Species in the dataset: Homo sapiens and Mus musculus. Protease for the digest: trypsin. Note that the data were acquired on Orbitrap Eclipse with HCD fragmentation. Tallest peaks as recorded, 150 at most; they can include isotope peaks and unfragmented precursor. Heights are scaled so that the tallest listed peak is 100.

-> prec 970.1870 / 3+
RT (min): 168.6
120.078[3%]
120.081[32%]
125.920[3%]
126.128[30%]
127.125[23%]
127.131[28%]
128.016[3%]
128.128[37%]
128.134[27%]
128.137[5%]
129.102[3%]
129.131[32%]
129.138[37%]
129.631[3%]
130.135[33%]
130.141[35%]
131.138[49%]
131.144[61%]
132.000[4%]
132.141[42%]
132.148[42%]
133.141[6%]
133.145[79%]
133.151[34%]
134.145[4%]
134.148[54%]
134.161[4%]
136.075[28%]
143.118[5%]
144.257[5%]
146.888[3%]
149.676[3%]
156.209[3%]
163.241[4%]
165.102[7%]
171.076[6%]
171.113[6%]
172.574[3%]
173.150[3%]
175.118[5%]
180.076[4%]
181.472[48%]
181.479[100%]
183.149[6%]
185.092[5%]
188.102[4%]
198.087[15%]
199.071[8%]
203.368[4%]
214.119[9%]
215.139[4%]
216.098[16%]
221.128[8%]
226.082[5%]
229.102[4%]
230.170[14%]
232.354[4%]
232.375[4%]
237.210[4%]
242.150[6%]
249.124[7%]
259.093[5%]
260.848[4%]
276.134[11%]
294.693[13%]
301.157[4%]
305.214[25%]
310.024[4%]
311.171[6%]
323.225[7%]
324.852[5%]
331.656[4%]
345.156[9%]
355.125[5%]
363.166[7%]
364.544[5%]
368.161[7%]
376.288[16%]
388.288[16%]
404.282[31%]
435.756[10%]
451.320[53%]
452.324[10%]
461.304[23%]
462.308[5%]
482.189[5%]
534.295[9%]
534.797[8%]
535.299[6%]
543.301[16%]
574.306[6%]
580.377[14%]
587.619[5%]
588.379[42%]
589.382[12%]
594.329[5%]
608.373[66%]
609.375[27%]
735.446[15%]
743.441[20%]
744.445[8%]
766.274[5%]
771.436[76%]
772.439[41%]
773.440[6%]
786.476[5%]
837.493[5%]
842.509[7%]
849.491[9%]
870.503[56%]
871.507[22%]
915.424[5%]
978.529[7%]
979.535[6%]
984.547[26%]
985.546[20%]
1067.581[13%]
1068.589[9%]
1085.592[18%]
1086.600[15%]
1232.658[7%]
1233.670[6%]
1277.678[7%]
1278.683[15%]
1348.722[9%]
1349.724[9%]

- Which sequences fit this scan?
  [TMTpro]-VGFYVNTFQSIAGLEENFHK[TMTpro] (confident)

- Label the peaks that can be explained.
    120.08 imm(F)
  126.13 reporter
  127.13 reporter
  127.13 reporter
  128.13 reporter
  128.13 reporter
  128.14 reporter
  129.13 reporter
  129.14 reporter
  130.14 reporter
  130.14 reporter
  131.14 reporter
  131.14 reporter
  132.14 reporter
  132.15 reporter
  133.14 reporter
  133.15 reporter
  133.15 reporter
  134.15 reporter
  134.15 reporter
  136.08 imm(Y)
  143.12 internal-GL-CO
  171.11 internal-GL
  188.10 internal-NT-CO
  198.09 internal-NT-H2O
  214.12 internal-VN
  216.10 internal-NT
  221.13 internal-TF-CO
  242.15 internal-IAG
  249.12 internal-TF
  259.09 internal-EE
  276.13 internal-FQ
  294.69 y(2)²⁺
  305.21 tag ion
  345.16 internal-NTF-H2O
  363.17 internal-NTF
  368.16 internal-GFY
  376.29 a(1)
  404.28 b(1)
  451.32 y(1)
  452.32 y(1) M+1
  461.30 b(2)
  462.31 b(2) M+1
  580.38 a(3)
  588.38 y(2)
  589.38 y(2) M+1
  608.37 b(3)
  609.38 b(3) M+1
  735.45 y(3)
  743.44 a(4)
  744.45 a(4) M+1
  771.44 b(4)
  772.44 b(4) M+1
  773.44 b(4) M+2
  842.51 a(5)
  849.49 y(4)
  870.50 b(5)
  871.51 b(5) M+1
  978.53 y(5)
  979.54 y(5) M+1
  984.55 b(6)
  985.55 b(6) M+1
  1067.58 b(7)-H2O
  1068.59 b(7)-H2O M+1
  1085.59 b(7)
  1086.60 b(7) M+1
  1232.66 b(8)
  1233.67 b(8) M+1
  1277.68 y(8)
  1348.72 y(9)
  1349.72 y(9) M+1

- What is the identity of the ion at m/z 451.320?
  What appears at m/z 451.320 is y(1), namely the last residue (K), charge 1+.

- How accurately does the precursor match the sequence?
  From the calculated m/z, 970.1878, an error of -0.8 ppm follows.

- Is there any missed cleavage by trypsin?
  None were missed.

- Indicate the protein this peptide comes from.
  Myc box-dependent-interacting protein 1 (BIN1, O00499, Homo sapiens), residues 235 to 254 (not unique: other genes encoding it, 1).